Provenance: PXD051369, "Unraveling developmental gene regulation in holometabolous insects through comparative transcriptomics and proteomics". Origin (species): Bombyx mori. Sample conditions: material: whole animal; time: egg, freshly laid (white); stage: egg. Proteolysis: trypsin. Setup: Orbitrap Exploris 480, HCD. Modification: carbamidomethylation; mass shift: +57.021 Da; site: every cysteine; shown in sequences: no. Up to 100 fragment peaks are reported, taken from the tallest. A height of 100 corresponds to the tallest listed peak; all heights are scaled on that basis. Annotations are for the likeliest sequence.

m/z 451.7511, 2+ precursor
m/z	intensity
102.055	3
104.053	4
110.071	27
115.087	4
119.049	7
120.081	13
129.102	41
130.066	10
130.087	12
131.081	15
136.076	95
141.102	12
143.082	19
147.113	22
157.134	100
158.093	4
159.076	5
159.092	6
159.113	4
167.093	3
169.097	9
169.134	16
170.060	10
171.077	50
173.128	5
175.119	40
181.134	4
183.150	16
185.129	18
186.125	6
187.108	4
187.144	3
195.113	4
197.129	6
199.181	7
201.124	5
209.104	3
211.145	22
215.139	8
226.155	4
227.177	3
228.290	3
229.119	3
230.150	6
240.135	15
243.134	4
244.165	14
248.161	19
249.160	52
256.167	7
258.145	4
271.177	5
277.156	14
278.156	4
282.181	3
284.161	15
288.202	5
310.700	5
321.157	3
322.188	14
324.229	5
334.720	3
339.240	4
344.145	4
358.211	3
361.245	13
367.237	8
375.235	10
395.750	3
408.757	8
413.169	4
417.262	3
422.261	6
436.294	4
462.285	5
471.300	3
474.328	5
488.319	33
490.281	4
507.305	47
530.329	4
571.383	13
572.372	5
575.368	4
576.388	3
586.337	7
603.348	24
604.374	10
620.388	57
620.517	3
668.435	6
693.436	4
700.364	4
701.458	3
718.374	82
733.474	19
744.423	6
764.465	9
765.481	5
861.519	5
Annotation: a2 (157.134), y6 (718.374), y1 (175.119), y4 (488.319), y5 (603.348), b2 (185.129), y3 (375.235), y2-17 (271.177), y2 (288.202), y1-17 (158.093), y6-18 (700.364), int(IDD) (344.145), y3-17 (358.211)
Suggested sequence: AIDDLSLR
Probability correct: 0.99
Matched intensity: 26%
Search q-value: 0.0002
Neutral mass: 901.488 Da